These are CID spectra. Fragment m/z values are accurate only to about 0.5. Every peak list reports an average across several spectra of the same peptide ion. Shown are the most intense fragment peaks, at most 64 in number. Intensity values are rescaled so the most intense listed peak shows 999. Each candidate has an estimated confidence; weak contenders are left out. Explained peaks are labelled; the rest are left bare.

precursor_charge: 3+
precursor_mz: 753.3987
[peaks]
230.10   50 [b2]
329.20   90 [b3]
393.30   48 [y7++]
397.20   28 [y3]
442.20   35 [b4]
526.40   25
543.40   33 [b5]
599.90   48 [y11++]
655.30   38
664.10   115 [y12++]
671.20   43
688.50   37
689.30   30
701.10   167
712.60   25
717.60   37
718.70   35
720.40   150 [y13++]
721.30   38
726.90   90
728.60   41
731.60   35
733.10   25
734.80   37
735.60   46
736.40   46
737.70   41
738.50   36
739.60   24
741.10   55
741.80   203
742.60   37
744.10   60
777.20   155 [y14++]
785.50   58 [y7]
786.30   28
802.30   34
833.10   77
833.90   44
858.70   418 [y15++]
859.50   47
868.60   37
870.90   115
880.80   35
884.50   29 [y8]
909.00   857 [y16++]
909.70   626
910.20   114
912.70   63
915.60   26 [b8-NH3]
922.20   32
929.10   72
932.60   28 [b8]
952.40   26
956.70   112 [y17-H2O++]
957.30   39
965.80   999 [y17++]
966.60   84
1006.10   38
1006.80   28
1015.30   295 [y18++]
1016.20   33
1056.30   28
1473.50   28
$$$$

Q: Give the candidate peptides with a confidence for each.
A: DNVLTYILQDQAVGPSFIHK
Estimated probability: 99%

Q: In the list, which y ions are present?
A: y3, y7, y8, y11, y12, y13, y14, y15, y16, y17 and y18.

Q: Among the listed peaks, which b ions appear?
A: b2, b3, b4, b5 and b8.

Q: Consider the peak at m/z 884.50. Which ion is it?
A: Ion y8 is the peak at m/z 884.50: the last 8 residues (VGPSFIHK), charge 1+.